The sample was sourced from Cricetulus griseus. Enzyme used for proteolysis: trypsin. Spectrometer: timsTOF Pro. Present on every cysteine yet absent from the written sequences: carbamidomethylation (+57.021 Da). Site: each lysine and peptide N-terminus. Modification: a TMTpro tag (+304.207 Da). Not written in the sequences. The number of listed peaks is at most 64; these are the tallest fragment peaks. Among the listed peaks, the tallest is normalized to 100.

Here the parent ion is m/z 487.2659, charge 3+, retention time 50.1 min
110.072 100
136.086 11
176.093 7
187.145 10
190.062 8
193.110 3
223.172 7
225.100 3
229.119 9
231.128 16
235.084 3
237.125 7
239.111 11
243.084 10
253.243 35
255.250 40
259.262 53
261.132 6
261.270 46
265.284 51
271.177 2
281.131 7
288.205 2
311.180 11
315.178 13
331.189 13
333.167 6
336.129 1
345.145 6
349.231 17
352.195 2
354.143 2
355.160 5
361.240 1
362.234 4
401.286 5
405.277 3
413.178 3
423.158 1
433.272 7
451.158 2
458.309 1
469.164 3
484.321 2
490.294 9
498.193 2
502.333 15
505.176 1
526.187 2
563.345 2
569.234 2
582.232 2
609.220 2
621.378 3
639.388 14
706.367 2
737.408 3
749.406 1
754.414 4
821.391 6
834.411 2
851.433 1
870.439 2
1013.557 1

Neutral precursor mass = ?
With 1.00728 as the proton mass, (m/z − 1.00728) × 3 = 1458.776 Da.

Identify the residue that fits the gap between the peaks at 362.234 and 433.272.
gap=71.038; residue=alanine (A); residue mass=71.037

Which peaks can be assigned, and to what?
110.072 immonium H; 502.333 y4+; 639.388 y5+; 490.294 b3+; 433.272 b2+; 821.391 b6+; 401.286 y3+; 362.234 b1+; 754.414 y6+; 621.378 y5-H2O+; 405.277 a2+; 469.164 internal TDDH; 706.367 b5+; 288.205 y2+; 484.321 y4-H2O+; 271.177 y2-NH3+; 352.195 internal HTL; 851.433 y7-H2O+

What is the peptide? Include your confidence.
GAGTDDHTLIR
Probability correct: 0.99